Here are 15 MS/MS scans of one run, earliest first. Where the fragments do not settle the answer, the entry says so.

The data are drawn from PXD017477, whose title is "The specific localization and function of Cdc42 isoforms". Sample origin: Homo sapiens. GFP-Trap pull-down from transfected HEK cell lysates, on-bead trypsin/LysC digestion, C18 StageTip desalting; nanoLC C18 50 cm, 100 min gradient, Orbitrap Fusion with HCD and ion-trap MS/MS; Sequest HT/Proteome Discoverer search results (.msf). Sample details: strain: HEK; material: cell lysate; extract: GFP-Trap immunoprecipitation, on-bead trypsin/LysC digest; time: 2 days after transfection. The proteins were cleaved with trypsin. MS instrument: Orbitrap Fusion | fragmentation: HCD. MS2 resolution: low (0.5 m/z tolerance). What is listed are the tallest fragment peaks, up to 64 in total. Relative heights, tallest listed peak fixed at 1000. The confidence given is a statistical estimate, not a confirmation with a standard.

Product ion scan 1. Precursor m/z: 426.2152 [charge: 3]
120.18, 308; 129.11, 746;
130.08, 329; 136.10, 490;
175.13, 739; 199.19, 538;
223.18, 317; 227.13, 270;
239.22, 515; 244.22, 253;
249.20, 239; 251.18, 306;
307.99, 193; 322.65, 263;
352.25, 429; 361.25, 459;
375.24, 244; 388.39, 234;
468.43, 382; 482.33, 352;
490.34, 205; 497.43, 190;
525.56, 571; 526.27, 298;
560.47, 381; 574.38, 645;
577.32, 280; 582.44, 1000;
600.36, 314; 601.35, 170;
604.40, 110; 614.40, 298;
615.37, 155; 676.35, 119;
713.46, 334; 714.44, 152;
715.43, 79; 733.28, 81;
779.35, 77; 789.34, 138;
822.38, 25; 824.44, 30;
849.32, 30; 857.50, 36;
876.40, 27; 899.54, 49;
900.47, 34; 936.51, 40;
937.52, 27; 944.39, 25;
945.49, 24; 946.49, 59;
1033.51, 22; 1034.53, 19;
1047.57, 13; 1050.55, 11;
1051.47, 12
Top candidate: LLDRDACDTVR (prob. 90%)
From protein: Hsp70-binding protein 1 (HSPBP1, Q9NZL4)
Measured neutral mass: 1275.624 Da
Annotated peaks: 175.13 is y1 | 199.19 is a2 | 227.13 is b2 | 375.24 is y3 | 468.43 is y8²⁺ | 490.34 is y4 | 525.56 is y9²⁺ | 582.44 is y10²⁺ | 779.35 is y7 | 1033.51 is y9-NH3 | 1050.55 is y9

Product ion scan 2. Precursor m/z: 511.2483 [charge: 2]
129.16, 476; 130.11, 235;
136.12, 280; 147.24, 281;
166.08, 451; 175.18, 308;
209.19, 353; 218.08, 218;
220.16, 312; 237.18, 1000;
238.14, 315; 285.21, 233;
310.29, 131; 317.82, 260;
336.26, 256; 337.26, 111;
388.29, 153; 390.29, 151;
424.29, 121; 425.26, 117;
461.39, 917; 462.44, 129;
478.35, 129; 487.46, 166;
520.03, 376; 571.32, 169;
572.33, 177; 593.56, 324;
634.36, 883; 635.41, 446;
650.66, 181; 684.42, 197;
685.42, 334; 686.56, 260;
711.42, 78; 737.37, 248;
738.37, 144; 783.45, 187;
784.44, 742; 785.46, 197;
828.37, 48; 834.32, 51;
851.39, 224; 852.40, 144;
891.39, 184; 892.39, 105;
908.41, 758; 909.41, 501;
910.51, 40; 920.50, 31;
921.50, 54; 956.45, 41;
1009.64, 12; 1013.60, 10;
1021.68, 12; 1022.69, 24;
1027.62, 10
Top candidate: IGNCPFSQR (prob. 90%)
Measured neutral mass: 1020.482 Da
Annotated peaks: 175.18 is y1 | 285.21 is b3 | 317.82 is y5²⁺ | 388.29 is b4 | 390.29 is y3 | 634.36 is y5 | 635.41 is y5+i | 737.37 is y6 | 738.37 is y6+i | 834.32 is y7-NH3 | 851.39 is y7 | 852.40 is y7+i | 891.39 is y8-NH3 | 892.39 is y8-NH3+i | 908.41 is y8 | 909.41 is y8+i

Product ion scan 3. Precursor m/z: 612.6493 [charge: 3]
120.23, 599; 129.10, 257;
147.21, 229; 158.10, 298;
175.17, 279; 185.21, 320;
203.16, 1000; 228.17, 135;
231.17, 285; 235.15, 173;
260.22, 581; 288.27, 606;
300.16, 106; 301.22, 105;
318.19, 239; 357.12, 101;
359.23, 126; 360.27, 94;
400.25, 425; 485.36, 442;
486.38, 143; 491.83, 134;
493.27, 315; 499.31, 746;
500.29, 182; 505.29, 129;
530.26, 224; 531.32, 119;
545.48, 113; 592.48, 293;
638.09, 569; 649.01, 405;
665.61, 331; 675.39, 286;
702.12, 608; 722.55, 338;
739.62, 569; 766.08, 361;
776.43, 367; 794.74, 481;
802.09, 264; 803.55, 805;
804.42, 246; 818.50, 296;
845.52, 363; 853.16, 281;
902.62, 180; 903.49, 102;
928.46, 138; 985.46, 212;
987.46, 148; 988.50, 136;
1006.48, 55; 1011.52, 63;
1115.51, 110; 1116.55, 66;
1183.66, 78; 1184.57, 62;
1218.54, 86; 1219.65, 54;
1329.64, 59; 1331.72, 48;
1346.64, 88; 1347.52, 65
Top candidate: MVQFEENGRKEIDIK (prob. 99%)
Intensity explained: 40%
Backbone bonds with an ion: 7 of 14
From protein: T-complex protein 1 subunit gamma (CCT3, P49368)
Measured neutral mass: 1834.926 Da
Annotated peaks: 120.23 is imm. F | 129.10 is y1-H2O | 147.21 is y1 | 203.16 is a2 | 231.17 is b2 | 260.22 is y2 | 318.19 is b5²⁺ | 357.12 is y3-H2O | 359.23 is b3 | 493.27 is y12³⁺ | 592.48 is y10-H2O²⁺ | 665.61 is y11²⁺ | 722.55 is b12-H2O²⁺ | 739.62 is y12²⁺ | 803.55 is y13²⁺ | 845.52 is b14²⁺ | 853.16 is y14²⁺ | 1183.66 is y10-H2O | 1184.57 is y10-H2O+i | 1331.72 is b11-NH3

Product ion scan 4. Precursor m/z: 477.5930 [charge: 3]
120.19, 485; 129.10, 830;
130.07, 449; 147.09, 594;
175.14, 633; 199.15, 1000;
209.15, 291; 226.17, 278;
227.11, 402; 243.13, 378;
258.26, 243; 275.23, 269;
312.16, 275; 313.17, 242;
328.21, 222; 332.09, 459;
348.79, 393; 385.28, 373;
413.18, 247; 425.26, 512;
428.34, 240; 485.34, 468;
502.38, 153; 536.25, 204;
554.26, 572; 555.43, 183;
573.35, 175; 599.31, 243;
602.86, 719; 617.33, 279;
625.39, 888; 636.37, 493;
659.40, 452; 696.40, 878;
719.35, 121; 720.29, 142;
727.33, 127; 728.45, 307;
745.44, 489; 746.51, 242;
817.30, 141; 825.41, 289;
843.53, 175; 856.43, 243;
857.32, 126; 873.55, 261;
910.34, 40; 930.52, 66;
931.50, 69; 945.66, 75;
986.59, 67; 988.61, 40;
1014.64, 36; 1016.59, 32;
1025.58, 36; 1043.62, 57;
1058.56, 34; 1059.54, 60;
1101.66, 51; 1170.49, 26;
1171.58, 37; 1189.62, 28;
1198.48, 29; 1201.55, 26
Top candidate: ILCDIQKDNLQK (prob. 90%)
From protein: Kinetochore-associated protein 1 (KNTC1, P50748)
Measured neutral mass: 1429.757 Da
Annotated peaks: 129.10 is y1-H2O | 147.09 is y1 | 199.15 is a2 | 209.15 is b2-H2O | 227.11 is b2 | 258.26 is y2-NH3 | 275.23 is y2 | 312.16 is b3-H2O | 428.34 is y7-H2O²⁺ | 502.38 is y4 | 599.31 is y5-H2O | 602.86 is y10²⁺ | 617.33 is y5 | 659.40 is y11²⁺ | 745.44 is y6 | 746.51 is y6+i | 856.43 is y7-NH3 | 857.32 is y7-NH3+i | 873.55 is y7 | 986.59 is y8 | 1025.58 is b9-H2O | 1043.62 is b9 | 1101.66 is y9

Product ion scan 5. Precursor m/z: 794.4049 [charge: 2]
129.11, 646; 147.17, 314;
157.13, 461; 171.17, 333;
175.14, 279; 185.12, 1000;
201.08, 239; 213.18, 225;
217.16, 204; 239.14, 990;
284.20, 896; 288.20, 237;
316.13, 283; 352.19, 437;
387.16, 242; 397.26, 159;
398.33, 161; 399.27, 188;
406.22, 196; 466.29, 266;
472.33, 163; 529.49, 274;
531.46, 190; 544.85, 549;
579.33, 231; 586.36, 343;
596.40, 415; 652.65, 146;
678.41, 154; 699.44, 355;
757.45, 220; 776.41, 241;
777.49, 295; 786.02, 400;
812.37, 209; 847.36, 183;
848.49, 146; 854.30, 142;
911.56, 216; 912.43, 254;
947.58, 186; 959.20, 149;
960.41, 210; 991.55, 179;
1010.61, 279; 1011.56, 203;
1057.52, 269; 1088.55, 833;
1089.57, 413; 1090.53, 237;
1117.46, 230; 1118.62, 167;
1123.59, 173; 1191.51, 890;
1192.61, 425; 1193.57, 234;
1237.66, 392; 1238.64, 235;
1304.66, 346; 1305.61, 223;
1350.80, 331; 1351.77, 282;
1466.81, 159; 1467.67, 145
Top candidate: AIVICPTDEDLKDR (prob. 90%)
From protein: Heterogeneous nuclear ribonucleoprotein U-like protein 1 (HNRNPUL1, Q9BUJ2)
Measured neutral mass: 1586.795 Da
Annotated peaks: 157.13 is a2 or y1-H2O | 175.14 is y1 | 185.12 is b2 | 284.20 is b3 | 397.26 is b4 | 472.33 is a5 | 531.46 is y4 | 544.85 is y9²⁺ | 579.33 is b6-H2O | 596.40 is y10²⁺ | 757.45 is y6-H2O | 991.55 is y8 | 1057.52 is b10 | 1088.55 is y9 | 1089.57 is y9+i | 1191.51 is y10 | 1192.61 is y10+i | 1304.66 is y11 | 1305.61 is y11+i

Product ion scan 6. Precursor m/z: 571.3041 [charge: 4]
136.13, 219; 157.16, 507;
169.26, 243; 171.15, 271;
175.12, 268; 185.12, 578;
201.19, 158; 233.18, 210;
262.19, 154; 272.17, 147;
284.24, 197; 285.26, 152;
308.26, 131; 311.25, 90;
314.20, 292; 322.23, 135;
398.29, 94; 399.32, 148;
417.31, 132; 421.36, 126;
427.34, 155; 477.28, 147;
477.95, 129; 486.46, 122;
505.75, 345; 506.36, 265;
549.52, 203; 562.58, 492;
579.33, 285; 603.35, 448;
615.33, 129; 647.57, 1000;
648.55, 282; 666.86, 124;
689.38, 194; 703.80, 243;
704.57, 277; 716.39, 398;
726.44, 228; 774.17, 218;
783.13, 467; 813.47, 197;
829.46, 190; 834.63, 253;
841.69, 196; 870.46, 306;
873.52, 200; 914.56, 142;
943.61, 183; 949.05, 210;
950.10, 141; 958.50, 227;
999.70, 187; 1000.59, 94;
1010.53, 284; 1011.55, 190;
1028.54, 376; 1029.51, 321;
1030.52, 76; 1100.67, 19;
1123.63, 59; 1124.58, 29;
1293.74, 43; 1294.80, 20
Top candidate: QTISNACGTIGLIHAIANNKDK (prob. 90%)
From protein: Ubiquitin carboxyl-terminal hydrolase isozyme L3 (UCHL3, P15374)
Measured neutral mass: 2281.187 Da
Annotated peaks: 262.19 is y2 | 505.75 is y9²⁺ | 562.58 is y10²⁺ | 615.33 is b6 | 647.57 is y12²⁺ or y19³⁺ | 689.38 is y6 | 703.80 is y13²⁺ | 774.17 is y15-H2O²⁺ | 783.13 is y15²⁺ | 834.63 is y16²⁺ | 870.46 is y17²⁺ | 873.52 is y8 | 1010.53 is y9 | 1011.55 is y9+i | 1123.63 is y10 | 1124.58 is y10+i | 1293.74 is y12 | 1294.80 is y12+i

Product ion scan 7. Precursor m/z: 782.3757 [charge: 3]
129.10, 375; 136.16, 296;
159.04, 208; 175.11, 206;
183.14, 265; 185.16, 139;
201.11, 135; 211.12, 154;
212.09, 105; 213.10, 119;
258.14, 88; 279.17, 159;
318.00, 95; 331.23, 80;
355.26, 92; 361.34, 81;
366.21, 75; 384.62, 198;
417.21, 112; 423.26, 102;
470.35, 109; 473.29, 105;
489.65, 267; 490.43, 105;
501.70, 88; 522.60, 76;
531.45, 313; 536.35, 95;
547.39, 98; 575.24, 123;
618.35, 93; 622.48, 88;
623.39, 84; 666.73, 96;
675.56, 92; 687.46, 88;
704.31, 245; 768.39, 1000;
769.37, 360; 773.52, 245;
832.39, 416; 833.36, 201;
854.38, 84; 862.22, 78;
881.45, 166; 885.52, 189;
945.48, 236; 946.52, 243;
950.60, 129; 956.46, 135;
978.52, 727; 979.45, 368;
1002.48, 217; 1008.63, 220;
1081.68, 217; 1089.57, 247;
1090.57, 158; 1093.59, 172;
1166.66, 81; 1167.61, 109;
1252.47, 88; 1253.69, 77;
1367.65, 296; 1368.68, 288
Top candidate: DGRFVEQLGSYDPLPNSHGEK (prob. 99%)
Intensity explained: 57%
Backbone bonds with an ion: 11 of 20
From protein: Small ribosomal subunit protein bS16m (MRPS16, Q9Y3D3)
Measured neutral mass: 2344.105 Da
Annotated peaks: 129.10 is y1-H2O | 136.16 is imm. Y | 258.14 is y2-H2O | 279.17 is y5²⁺ or b5-H2O²⁺ | 470.35 is y4 | 473.29 is b8²⁺ | 501.70 is b9²⁺ | 536.35 is b10-H2O²⁺ | 547.39 is y10²⁺ | 575.24 is b5 | 675.56 is b12-H2O²⁺ | 704.31 is b6 | 768.39 is y7 | 769.37 is y7+i | 832.39 is b7 | 833.36 is b7+i | 881.45 is y8 | 945.48 is b8 | 978.52 is y9 | 979.45 is y9+i | 1002.48 is b9 | 1089.57 is b10 | 1090.57 is b10+i | 1093.59 is y10 | 1252.47 is b11 | 1367.65 is b12 | 1368.68 is b12+i

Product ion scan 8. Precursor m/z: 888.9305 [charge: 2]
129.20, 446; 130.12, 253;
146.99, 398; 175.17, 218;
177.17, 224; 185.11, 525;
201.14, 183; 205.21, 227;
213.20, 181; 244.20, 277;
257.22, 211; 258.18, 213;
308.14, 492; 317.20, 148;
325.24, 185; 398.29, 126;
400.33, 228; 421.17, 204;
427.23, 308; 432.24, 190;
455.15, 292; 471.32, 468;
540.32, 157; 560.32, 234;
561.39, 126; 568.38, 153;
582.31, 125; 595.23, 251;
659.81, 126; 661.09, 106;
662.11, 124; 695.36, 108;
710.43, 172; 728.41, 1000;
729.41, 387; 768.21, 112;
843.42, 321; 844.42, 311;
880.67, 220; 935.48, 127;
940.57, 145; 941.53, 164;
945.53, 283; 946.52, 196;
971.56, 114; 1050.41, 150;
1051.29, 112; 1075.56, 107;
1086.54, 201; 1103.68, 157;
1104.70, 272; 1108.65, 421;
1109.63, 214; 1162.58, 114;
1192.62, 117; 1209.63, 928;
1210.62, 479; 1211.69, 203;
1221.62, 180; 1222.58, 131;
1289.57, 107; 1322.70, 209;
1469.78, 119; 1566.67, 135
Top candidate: GFCFITYTDEEPVKK (prob. 90%)
From protein: Heterogeneous nuclear ribonucleoprotein D-like (HNRNPDL, O14979)
Measured neutral mass: 1775.846 Da
Annotated peaks: 129.20 is y1-H2O | 146.99 is y1 | 177.17 is a2 | 205.21 is b2 | 257.22 is y2-H2O | 258.18 is y2-NH3 | 308.14 is b3 | 427.23 is a4 | 455.15 is b4 | 471.32 is y4 | 540.32 is a5 | 568.38 is b5 | 582.31 is y5-H2O | 662.11 is y11²⁺ | 844.42 is y7 | 945.53 is y8 | 946.52 is y8+i | 1108.65 is y9 | 1109.63 is y9+i | 1192.62 is y10-NH3 | 1209.63 is y10 | 1210.62 is y10+i | 1322.70 is y11 | 1469.78 is y12

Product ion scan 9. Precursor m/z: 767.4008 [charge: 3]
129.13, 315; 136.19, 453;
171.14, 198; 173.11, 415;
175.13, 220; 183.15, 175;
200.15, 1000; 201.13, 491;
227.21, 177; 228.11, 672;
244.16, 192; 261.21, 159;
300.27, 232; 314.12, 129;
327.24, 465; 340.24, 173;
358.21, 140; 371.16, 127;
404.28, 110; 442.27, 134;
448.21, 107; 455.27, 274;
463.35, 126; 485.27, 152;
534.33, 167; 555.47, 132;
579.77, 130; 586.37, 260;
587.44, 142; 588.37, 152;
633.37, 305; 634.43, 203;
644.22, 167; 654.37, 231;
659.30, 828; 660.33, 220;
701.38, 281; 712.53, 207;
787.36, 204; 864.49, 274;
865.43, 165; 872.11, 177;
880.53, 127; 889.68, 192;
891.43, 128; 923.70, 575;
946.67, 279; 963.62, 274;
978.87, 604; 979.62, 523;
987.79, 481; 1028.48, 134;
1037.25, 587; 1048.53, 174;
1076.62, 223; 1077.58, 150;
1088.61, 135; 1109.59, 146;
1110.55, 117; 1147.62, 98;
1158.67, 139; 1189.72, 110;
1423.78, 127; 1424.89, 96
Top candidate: NLVQCGDFPHLLVYGPSGAGKK (prob. 90%)
From protein: Replication factor C subunit 3 (RFC3, P40938)
Measured neutral mass: 2299.181 Da
Annotated peaks: 129.13 is y1-H2O | 136.19 is imm. Y | 200.15 is a2 | 228.11 is b2 | 327.24 is b3 | 442.27 is y5-H2O | 455.27 is b4 | 586.37 is y12-H2O²⁺ | 701.38 is y8 | 712.53 is y14²⁺ | 864.49 is y9 | 865.43 is y9+i | 872.11 is y17²⁺ | 923.70 is y18²⁺ | 963.62 is y10 | 987.79 is y19²⁺ | 1037.25 is y20²⁺ | 1076.62 is y11 | 1189.72 is y12 | 1423.78 is y14 | 1424.89 is y14+i

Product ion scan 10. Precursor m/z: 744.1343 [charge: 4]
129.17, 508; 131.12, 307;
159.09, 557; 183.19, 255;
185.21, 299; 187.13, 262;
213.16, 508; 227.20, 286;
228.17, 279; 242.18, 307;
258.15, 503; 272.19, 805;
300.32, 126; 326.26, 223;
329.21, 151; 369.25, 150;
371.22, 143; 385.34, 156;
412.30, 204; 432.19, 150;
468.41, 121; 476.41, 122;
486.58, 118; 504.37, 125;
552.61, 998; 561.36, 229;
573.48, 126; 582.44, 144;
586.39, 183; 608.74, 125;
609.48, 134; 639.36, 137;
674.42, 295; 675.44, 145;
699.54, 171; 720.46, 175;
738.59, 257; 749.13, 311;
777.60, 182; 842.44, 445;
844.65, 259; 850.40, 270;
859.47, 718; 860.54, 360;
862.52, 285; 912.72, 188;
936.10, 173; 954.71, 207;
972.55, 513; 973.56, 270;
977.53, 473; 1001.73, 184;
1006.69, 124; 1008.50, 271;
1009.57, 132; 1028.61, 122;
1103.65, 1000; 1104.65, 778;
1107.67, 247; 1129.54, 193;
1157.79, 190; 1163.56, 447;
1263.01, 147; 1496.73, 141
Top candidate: ASSTCPLTFENVKVPEANILGQIGHGYK (prob. 90%)
From protein: Short/branched chain specific acyl-CoA dehydrogenase, mitochondrial (ACADSB, P45954)
Measured neutral mass: 2972.508 Da
Annotated peaks: 129.17 is y1-H2O | 131.12 is a2 | 159.09 is b2 | 329.21 is b4-H2O | 432.19 is b5-H2O | 504.37 is y4 | 561.36 is y5 | 608.74 is y17³⁺ | 674.42 is y6 | 675.44 is y6+i | 738.59 is y20³⁺ | 749.13 is y14²⁺ | 842.44 is y23³⁺ or y8-NH3 | 859.47 is y8 | 860.54 is y8+i | 862.52 is y16²⁺ | 936.10 is b18-H2O²⁺ | 972.55 is y9 | 973.56 is y9+i | 1001.73 is b19²⁺ | 1157.79 is y21²⁺ | 1263.01 is y23²⁺ | 1496.73 is y14

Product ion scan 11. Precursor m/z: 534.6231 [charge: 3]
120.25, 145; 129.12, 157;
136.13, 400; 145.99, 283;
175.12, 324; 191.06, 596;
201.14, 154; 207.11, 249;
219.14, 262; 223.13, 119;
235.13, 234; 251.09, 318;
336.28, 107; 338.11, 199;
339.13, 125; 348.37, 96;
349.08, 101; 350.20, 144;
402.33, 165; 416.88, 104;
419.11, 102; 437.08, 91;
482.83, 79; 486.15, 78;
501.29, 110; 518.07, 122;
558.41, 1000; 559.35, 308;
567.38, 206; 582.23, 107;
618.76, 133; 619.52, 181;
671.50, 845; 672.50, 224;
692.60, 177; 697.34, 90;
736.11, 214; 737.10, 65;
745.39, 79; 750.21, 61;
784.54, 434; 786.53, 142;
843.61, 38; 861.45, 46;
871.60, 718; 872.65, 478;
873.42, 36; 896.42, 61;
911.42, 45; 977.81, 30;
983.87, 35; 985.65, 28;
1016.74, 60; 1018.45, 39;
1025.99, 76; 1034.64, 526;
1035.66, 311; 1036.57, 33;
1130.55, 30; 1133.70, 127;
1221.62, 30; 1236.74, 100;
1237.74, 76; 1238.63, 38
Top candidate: MSFCVYSILGVVKR (prob. 90%)
From protein: Exportin-5 (XPO5, Q9HAV4)
Measured neutral mass: 1600.847 Da
Annotated peaks: 120.25 is imm. F | 136.13 is imm. Y | 175.12 is y1 | 191.06 is a2 | 201.14 is b2-H2O | 219.14 is b2 | 235.13 is b4²⁺ | 251.09 is y4²⁺ | 336.28 is y6²⁺ | 338.11 is a3 | 402.33 is y3 | 501.29 is y4 | 518.07 is y9²⁺ | 558.41 is y5 | 559.35 is y5+i | 567.38 is y10²⁺ | 618.76 is y11²⁺ | 671.50 is y6 | 672.50 is y6+i | 692.60 is y12²⁺ | 736.11 is y13²⁺ | 784.54 is y7 | 871.60 is y8 | 872.65 is y8+i | 1016.74 is y9-H2O | 1034.64 is y9 | 1035.66 is y9+i | 1133.70 is y10 | 1236.74 is y11 | 1237.74 is y11+i

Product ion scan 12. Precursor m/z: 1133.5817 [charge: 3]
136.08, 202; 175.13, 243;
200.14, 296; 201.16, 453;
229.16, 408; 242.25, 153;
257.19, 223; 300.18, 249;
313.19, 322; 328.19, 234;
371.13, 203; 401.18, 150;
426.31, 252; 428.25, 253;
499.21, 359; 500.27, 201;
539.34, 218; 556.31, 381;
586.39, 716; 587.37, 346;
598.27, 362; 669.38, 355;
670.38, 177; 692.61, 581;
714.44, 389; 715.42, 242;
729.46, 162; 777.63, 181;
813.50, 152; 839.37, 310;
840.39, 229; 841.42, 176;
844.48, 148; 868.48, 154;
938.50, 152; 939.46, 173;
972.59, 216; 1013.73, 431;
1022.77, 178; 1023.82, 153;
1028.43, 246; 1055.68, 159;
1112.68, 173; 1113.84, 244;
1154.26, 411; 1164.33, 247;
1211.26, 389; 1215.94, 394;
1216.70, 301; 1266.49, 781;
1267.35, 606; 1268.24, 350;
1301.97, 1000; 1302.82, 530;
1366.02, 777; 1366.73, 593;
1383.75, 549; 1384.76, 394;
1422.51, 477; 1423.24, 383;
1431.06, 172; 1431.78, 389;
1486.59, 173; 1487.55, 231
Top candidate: DIAQQLQATCTSLGSSIQGLPTNVKDQVQQAR (prob. 90%)
From protein: Perilipin-3 (PLIN3, O60664)
Measured neutral mass: 3397.723 Da
Annotated peaks: 175.13 is y1 | 201.16 is a2 | 229.16 is b2 | 300.18 is b3 | 428.25 is b4 | 539.34 is b5-NH3 | 556.31 is b5 | 669.38 is b6 | 670.38 is b6+i | 692.61 is y12²⁺ | 729.46 is y6 | 777.63 is y14²⁺ | 844.48 is y7 | 868.48 is b8 | 972.59 is y8 | 1013.73 is y19²⁺ | 1113.84 is y21²⁺ | 1164.33 is y22²⁺ | 1215.94 is y23²⁺ | 1266.49 is y24²⁺ | 1301.97 is y25²⁺ | 1366.02 is y26²⁺ | 1383.75 is y12 | 1384.76 is y12+i | 1422.51 is y27²⁺ | 1486.59 is y28²⁺

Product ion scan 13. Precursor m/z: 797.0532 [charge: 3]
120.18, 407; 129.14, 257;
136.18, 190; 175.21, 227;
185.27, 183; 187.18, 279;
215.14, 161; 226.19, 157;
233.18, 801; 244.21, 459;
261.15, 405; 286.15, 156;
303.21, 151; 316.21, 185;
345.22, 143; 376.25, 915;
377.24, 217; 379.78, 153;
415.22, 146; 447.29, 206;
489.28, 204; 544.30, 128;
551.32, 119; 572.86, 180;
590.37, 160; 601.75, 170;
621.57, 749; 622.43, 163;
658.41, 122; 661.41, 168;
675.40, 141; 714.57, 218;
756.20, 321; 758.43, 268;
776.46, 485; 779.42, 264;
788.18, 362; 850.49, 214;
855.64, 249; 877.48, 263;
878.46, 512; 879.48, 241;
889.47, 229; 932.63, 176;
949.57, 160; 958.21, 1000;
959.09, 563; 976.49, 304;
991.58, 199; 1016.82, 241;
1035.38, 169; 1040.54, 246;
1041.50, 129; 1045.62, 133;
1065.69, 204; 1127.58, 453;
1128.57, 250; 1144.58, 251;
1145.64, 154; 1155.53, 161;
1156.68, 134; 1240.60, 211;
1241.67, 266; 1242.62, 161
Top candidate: FIDVPTLCEMLSYTPSSSKDR (prob. 90%)
From protein: Mannose-6-phosphate isomerase (MPI, P34949)
Measured neutral mass: 2388.138 Da
Annotated peaks: 120.18 is imm. F | 136.18 is imm. Y | 175.21 is y1 | 233.18 is a2 | 261.15 is b2 | 376.25 is b3 | 377.24 is b3+i | 447.29 is a4 | 675.40 is b12²⁺ | 758.43 is y7-H2O | 776.46 is y7 | 877.48 is y8 | 889.47 is b8 | 958.21 is y17²⁺ | 1040.54 is y9 | 1041.50 is y9+i | 1127.58 is y10 | 1128.57 is y10+i | 1240.60 is y11

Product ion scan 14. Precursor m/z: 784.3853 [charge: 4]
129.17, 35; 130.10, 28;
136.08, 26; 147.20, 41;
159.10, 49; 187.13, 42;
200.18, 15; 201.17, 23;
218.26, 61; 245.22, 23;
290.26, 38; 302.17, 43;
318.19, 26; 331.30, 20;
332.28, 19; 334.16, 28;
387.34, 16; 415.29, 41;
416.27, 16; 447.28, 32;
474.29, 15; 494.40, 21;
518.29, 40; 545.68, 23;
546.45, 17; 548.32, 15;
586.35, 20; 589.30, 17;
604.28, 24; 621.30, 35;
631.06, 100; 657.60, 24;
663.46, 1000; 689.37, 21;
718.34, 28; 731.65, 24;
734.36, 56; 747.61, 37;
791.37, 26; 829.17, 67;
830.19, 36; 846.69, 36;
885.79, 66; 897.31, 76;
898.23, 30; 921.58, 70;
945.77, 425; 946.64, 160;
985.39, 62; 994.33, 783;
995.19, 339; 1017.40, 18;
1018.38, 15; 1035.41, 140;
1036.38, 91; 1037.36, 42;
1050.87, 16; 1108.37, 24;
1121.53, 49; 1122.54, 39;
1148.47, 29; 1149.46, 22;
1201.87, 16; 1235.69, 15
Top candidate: WMEACLGEDLPPTTELEEGLRNGVYLAK (prob. 90%)
From protein: Ras GTPase-activating-like protein IQGAP1 (IQGAP1, P46940)
Measured neutral mass: 3133.512 Da
Annotated peaks: 129.17 is y1-H2O | 136.08 is imm. Y | 147.20 is y1 | 201.17 is y2-NH3 | 218.26 is y2 | 290.26 is a2 | 318.19 is b2 | 331.30 is y3 | 447.28 is b3 | 494.40 is y4 | 518.29 is b4 | 621.30 is b5 | 631.06 is y17³⁺ | 663.46 is y18³⁺ | 731.65 is y13²⁺ | 734.36 is b6 | 791.37 is b7 | 846.69 is y15²⁺ | 945.77 is y17²⁺ | 994.33 is y18²⁺ | 1035.41 is b9 | 1036.38 is b9+i | 1148.47 is b10 | 1149.46 is b10+i

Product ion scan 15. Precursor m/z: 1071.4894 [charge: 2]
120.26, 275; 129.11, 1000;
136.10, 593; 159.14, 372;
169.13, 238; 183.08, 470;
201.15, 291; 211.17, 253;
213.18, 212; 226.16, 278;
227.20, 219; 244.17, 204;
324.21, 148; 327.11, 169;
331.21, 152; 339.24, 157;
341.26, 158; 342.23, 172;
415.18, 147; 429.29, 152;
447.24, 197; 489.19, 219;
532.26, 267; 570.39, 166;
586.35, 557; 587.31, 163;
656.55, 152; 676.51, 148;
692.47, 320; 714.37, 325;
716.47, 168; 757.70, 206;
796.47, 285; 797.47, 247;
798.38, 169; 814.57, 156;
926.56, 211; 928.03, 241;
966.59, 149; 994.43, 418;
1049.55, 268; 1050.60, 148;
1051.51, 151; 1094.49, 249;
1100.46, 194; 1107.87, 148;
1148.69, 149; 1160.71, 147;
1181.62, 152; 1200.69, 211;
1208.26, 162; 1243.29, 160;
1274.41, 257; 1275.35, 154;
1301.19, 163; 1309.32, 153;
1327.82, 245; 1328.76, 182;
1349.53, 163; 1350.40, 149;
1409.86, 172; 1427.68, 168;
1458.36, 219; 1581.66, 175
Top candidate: TMPSACTLVM[+15.9949]CSSVESGLPGR (prob. 80%) / TM[+15.9949]PSACTLVMCSSVESGLPGR (prob. 5%)
From protein: Pulmonary surfactant-associated protein D (SFTPD, P35247)
Measured neutral mass: 2140.964 Da
Annotated peaks (first sequence): 586.35 is y6 | 587.31 is y6+i | 692.47 is b7 | 796.47 is y8-H2O | 814.57 is y8 | 1051.51 is b10 | 1427.68 is b14